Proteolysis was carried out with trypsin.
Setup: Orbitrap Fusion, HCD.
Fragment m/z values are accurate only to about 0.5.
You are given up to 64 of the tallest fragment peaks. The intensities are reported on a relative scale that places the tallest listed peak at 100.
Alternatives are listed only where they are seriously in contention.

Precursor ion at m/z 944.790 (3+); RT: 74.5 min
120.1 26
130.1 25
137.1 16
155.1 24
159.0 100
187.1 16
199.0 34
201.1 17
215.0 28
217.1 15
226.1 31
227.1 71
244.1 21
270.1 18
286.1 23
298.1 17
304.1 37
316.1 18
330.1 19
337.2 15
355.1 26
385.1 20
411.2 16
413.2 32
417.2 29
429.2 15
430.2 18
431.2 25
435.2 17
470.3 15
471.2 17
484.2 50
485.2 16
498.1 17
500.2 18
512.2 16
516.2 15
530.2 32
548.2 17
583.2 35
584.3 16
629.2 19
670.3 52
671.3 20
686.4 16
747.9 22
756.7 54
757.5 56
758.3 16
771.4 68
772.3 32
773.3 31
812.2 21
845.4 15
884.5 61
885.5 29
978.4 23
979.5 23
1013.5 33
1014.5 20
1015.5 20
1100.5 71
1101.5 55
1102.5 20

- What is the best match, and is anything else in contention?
  FSSILDSIDVDQPEWSELTSVEEAK[Label:13C(6)15N(2)]
Confidence in the match: firm
Also possible: -

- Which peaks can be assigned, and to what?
  120.1 immonium F, 137.1 y1-H2O, 155.1 y1, 159.0 immonium W, 217.1 b2-H2O, 226.1 y2, 304.1 b3-H2O, 337.2 y3-H2O, 355.1 y3, 417.2 b4-H2O, 435.2 b4, 484.2 y4, 485.2 y4 13C, 548.2 b5, 583.2 y5, 584.3 y5 13C, 670.3 y6, 671.3 y6 13C, 747.9 y13-H2O²⁺, 756.7 y13²⁺, 771.4 y7, 772.3 y7 13C, 845.4 b8-H2O, 884.5 y8, 885.5 y8 13C, 978.4 b9, 1013.5 y9, 1014.5 y9 13C, 1100.5 y10, 1101.5 y10 13C